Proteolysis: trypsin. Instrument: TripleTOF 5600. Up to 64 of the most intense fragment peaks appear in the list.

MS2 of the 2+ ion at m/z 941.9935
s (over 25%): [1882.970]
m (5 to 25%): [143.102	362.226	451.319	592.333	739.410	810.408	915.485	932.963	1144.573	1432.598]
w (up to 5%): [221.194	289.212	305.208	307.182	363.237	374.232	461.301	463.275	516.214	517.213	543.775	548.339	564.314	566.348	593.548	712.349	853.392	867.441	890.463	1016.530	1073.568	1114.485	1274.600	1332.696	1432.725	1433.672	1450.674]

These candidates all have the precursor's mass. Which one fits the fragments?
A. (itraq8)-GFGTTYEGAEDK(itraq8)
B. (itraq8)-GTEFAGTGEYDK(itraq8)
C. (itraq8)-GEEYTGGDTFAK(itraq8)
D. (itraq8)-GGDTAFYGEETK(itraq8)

Answer: B, (itraq8)-GTEFAGTGEYDK(itraq8). Series b and y, matched ions: 2 for A, 8 for B, 1 for C and 1 for D.

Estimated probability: 0.99
Fragment matches:
451.319  y1+
463.275  b2+
548.339  y2-H2O+
566.348  y2+
592.333  b3+
867.441  b6+
915.485  y5+
932.963  precursor-H2O++
1016.530  y6+
1144.573  y8+
1274.600  y9-NH3+
1882.970  precursor+